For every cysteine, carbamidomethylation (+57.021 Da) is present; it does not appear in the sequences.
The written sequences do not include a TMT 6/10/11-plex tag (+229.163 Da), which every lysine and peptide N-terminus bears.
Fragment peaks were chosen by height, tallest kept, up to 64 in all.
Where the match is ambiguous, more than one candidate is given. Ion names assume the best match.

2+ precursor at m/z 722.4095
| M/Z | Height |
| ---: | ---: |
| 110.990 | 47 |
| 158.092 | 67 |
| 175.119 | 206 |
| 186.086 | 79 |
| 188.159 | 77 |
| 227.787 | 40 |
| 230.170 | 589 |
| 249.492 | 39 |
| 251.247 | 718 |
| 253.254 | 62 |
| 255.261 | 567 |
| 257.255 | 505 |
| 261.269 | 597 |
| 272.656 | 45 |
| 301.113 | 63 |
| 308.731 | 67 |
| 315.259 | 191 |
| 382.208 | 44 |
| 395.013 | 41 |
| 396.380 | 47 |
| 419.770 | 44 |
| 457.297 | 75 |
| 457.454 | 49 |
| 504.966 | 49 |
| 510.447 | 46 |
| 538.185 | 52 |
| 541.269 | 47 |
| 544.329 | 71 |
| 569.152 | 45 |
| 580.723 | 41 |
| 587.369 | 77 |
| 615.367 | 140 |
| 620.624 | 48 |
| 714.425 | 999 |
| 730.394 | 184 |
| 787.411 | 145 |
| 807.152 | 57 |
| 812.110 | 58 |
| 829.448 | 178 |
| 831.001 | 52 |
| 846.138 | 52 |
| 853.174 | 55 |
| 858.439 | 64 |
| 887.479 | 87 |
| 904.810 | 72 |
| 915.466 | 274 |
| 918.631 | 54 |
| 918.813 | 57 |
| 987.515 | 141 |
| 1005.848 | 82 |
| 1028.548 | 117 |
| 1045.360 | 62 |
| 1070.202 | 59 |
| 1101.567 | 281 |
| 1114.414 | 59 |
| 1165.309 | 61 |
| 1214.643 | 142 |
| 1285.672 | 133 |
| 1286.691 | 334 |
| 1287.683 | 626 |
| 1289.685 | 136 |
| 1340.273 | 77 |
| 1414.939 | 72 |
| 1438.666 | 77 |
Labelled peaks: 175.119: y1 +R, 714.425: y6, 829.448: y7 +N[Deamidated], 987.515: y9 +SA, 1101.567: y10 +N, 457.297: b2 +IN, 544.329: b3 +S, 615.367: b4 +A, 730.394: b5 +N[Deamidated], 787.411: b6 +G, 915.466: b7 +Q, 1028.548: b8 +I, 158.092: y1-NH3, 315.259: a1, 587.369: a4, 887.479: a7, 301.113: internal N[Deamidated]GQ, 230.170: intact tag
Assignment: INSAN[Deamidated]GQIQIR (confidence 0.99)
Chemical formula: C58[13C]4H107N18[15N]O20 | Theoretical neutral mass: 1442.8044 Da | Matched intensity: 40% | Cleavages seen: 9 of 10 | Protein: Protocadherin Fat 4 (MGAL_10B040811, A0A8B6CNR6) | Organism: Mytilus galloprovincialis | Precursor neutral mass: 1442.804 Da | Stretches of unproven order: Q9-I10

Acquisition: Biological source: Mytilus galloprovincialis. The sample: run type: fraction series; material: gills; mixed conditions: control, solvent control (acetone) and TDCPP 10 µg/L at 7 and 28 days; extract: high pH reversed-phase peptide fraction; fraction: fraction 4. Proteolytic enzyme: trypsin. Analysis was carried out on LTQ Orbitrap Elite.